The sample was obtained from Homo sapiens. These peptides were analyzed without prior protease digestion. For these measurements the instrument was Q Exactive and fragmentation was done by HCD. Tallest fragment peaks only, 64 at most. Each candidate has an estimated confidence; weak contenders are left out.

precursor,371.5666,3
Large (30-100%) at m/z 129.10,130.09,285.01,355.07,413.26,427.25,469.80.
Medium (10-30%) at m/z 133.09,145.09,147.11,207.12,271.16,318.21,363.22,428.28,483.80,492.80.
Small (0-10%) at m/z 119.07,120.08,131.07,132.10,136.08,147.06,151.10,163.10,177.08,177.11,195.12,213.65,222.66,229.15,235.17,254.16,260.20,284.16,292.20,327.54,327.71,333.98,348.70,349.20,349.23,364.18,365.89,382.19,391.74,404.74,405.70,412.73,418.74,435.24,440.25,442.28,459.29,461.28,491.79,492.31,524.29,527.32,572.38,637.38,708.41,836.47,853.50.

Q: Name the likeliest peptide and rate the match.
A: RIRDLAQLK
How sure: confident, 99%

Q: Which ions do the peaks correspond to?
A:
129.10	y_1-H2O+
130.09	y_1-NH3+
147.11	y_1+
213.65	b_3++
260.20	y_2+
271.16	b_4++
327.71	b_5++
363.22	b_6++
365.89	prec-NH3+++
418.74	b_7-NH3++
427.25	b_7++
459.29	y_4+
483.80	b_8++
524.29	b_4-NH3+
572.38	y_5+
637.38	b_5-NH3+
708.41	b_6-NH3+
836.47	b_7-NH3+
853.50	b_7+

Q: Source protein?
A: Signal transducer and activator of transcription 6 (STAT6, P42226), residues 605 to 613.

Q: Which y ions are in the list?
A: y1, y2, y4 and y5.

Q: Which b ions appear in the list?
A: b3, b4, b5, b6, b7 and b8.